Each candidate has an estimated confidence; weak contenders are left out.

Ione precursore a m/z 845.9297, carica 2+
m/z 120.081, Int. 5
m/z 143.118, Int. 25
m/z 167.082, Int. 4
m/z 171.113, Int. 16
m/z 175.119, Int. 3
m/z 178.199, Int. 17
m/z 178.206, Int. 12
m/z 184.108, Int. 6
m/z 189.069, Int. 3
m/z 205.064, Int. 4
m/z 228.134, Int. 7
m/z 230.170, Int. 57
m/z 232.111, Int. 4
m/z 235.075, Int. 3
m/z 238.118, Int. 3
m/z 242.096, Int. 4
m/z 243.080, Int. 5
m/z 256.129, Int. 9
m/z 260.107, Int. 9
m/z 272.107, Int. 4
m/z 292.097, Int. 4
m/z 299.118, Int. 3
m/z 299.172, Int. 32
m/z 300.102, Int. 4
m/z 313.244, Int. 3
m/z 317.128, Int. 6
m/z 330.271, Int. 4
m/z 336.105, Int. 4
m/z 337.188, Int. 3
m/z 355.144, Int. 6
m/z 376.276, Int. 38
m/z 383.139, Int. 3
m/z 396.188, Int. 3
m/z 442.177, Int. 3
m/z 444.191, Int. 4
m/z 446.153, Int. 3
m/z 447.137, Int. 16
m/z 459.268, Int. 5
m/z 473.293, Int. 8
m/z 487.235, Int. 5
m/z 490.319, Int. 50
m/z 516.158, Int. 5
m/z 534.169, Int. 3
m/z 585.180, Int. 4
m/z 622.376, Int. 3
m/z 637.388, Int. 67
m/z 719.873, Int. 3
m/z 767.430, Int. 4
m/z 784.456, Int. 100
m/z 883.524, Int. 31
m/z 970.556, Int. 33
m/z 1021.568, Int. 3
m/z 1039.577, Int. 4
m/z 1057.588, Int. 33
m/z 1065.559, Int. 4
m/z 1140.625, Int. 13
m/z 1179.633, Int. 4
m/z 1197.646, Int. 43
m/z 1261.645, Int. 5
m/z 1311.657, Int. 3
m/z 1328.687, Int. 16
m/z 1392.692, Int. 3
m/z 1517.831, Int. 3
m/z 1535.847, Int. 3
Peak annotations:
Imm-F	120.081
a2	143.118
b2	171.113
internal MG	189.069
internal GM(+15.99)	205.064
internal VQ	228.134
intact tag	230.170
internal QM-28	232.111
internal M(+15.99)S	235.075
internal QM	260.107
internal GM(+15.99)S	292.097
b3	299.172
internal QMG	317.128
internal MGM(+15.99)	336.105
y1	376.276
y2-17	473.293
b5	487.235
y2	490.319
y3	637.388
y4-17	767.430
y4	784.456
y5	883.524
y6	970.556
y7-18	1039.577
y7	1057.588
y8-64	1140.625
y9-64	1197.646
y9	1261.645
y10-64	1328.687
y10	1392.692
Hits:
1) AVQMGM(+15.99)SSVFFNK(+229.16) [0.99]
Theoretical neutral mass: 1689.8421 Da
Precursor error: +1.6 ppm
Share of listed intensity explained: 79%
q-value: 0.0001
Protein match: Cytosolic 10-formyltetrahydrofolate dehydrogenase (Aldh1l1, Q8R0Y6)
Residues: 691-703
Taxon: Mus musculus
Measured neutral mass: 1689.845 Da

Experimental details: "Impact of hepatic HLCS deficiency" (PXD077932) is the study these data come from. Sample species: Mus musculus. Sample details: run type: fraction series; material: liver; genotype: Hlcs floxed; time: 24 h fasted; tmt mix: eGFP-injected control and iCre-injected Hlcs liver knockout; fraction: 6. Proteins were subjected to digestion with trypsin. Mass spectrometer Orbitrap Fusion Lumos, fragmentation HCD.